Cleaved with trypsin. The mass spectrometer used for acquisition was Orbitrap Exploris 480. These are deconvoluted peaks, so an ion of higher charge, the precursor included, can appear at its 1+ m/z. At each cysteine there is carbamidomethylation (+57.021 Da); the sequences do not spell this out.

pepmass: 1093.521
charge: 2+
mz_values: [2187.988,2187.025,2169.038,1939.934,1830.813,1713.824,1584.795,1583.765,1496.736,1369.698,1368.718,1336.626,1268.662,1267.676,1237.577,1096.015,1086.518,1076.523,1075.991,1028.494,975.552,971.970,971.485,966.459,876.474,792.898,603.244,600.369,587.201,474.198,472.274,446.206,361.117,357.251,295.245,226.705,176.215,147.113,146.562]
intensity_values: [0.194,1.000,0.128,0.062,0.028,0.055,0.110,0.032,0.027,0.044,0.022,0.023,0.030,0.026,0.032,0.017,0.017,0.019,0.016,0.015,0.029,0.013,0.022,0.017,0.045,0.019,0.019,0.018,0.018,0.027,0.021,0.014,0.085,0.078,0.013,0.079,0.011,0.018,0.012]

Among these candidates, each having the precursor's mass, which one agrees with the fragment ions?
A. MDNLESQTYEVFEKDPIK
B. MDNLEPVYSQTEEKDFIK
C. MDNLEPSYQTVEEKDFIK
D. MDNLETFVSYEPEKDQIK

A fits best.

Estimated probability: 0.99
Annotated peaks:
147.113,y1
357.251,y3
472.274,y4
600.369,y5
876.474,y7
975.552,y8
1267.676,y10
1368.718,y11
1496.736,y12
1583.765,y13
1939.934,y16
361.117,b3
474.198,b4
603.244,b5
446.206,a4